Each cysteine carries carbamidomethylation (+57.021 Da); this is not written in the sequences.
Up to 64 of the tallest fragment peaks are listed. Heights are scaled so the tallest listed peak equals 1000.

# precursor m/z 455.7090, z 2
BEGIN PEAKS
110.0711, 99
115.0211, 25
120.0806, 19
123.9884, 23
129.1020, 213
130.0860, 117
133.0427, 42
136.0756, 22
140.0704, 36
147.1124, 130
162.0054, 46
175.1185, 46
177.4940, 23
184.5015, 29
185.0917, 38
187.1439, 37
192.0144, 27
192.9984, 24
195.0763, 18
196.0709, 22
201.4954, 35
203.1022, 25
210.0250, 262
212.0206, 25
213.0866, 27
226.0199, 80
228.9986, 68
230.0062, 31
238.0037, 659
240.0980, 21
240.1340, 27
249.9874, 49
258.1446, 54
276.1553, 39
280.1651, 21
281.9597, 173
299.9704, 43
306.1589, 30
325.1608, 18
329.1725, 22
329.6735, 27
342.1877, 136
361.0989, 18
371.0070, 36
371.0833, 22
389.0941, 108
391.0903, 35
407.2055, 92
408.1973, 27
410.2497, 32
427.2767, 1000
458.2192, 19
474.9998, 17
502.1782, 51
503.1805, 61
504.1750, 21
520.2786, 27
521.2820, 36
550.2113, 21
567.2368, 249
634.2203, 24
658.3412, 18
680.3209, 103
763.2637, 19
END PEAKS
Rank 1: ETICTMR
Posterior probability: 45%
Close rivals: ETLCTMR, probability 45%
Leucine and isoleucine cannot be told apart here.
Neutral mass: 909.403 Da
Fragment ions for the first candidate: 567.24 y4; 680.32 y5; 407.21 y3; 175.12 y1; 133.04 imm(C(cam)); 306.16 y2; 213.09 b2-H2O; 203.10 a2; 550.21 y4-NH3

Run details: Conditions of this sample: organism: Glycine max; material: soybean protein isolate; extract: alkaline extraction, acid precipitation, soluble at pH 7.2, ultrafiltration 3 kDa. Proteolysis was carried out with trypsin. MS/MS on Orbitrap Exploris 480, fragmentation by HCD.